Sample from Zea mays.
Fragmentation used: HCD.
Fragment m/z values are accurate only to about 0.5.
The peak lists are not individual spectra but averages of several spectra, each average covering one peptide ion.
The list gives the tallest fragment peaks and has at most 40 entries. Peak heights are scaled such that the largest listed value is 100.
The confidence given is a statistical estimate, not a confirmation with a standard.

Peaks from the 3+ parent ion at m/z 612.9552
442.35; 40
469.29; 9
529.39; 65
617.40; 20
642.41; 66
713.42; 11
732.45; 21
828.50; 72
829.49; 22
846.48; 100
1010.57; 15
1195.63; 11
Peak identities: y4 442.35, b4-NH3 469.29, y5 529.39, b6 642.41, y7-H2O 713.42, b7 828.50, b7 isotope 829.49, y8 846.48, y10 1195.63
Rank 1: KQDNGVWYDDSSAPVR
Probability correct: 90%
Modified residues: none
Matched intensity: 88%
Taxon: Zea mays
Residues the ladder does not order: K1-V6, D9-S11, A13-R16